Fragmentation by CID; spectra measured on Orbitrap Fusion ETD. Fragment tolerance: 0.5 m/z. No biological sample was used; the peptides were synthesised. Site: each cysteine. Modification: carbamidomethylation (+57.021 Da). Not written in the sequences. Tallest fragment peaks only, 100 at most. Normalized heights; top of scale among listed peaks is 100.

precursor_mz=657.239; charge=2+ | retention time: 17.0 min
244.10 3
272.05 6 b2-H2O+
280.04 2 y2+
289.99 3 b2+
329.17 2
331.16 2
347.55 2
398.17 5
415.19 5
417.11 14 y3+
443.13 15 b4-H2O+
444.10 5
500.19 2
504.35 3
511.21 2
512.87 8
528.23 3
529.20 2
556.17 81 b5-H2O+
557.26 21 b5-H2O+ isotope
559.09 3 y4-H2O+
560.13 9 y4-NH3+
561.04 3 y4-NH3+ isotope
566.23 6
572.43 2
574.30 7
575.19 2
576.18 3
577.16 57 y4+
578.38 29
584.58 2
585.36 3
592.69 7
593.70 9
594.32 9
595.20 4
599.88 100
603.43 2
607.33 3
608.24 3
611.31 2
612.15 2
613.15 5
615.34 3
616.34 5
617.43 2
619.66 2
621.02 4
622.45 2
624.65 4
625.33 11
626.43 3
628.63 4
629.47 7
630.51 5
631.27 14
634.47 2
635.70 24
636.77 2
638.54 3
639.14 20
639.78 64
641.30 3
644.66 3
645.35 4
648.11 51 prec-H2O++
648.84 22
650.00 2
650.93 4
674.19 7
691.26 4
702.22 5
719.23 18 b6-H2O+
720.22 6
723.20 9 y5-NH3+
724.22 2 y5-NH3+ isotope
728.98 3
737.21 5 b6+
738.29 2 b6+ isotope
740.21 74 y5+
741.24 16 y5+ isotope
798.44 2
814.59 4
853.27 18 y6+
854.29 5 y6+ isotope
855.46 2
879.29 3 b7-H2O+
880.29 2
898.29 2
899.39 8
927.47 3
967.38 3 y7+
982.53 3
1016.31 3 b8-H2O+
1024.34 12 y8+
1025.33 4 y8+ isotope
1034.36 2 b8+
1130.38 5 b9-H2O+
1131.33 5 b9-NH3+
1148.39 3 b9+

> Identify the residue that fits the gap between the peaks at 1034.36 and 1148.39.
The match is asparagine (N): gap 114.03, residue mass 114.04.

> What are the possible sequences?
ECGNLYCHNM(ox)
Probability: 0.99

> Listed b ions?
b2, b6, b8 and b9.

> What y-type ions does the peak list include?
y2, y3, y4, y5, y6, y7 and y8.

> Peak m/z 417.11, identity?
The m/z 417.11 peak is y3+, meaning the last 3 residues (HNM), charge 1+.